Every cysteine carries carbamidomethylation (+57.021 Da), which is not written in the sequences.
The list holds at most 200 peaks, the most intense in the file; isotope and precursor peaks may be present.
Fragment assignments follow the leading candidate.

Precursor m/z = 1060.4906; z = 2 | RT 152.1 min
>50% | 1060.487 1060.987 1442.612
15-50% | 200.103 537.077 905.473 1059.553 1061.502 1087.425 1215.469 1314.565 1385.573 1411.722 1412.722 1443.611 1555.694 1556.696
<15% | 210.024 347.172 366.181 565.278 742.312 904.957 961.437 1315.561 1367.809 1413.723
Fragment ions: 742.31 y(6), 1087.43 y(9), 1215.47 y(10), 1314.57 y(11), 1385.57 y(12), 1442.61 y(13), 1555.69 y(14), 200.10 b(2), 347.17 b(3), 565.28 b(5), 905.47 b(9), 1060.49 p++, 366.18 internal-FFA, 1060.99 p++ isotope, 1315.56 y(11) isotope, 1443.61 y(13) isotope, 1556.70 y(14) isotope
Likeliest peptide: AQFFALGAVQSEEHDEEGR (very strong)
Mass error: +2.8 ppm
Matched intensity: 76%
Bond coverage: 9 of 18
From protein: GTPase HflX (hflX, Q88DD4)
Protein positions: 382-400
Species: Pseudomonas putida
Neutral mass: 2118.967 Da
Order not fixed by the main ion series: A1-Q2, F4-A5, S11-E13, H14-R19

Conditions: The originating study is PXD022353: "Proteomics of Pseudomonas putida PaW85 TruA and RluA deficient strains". This sample is of Pseudomonas putida KT2440 origin. Experimental condition: strain: PaW85 (KT2440 isogenic); material: whole cells; genotype: wild type; medium: M9 glucose + casamino acids; time: mid-log phase. Proteolysis was carried out with trypsin. The instrument was LTQ Orbitrap XL.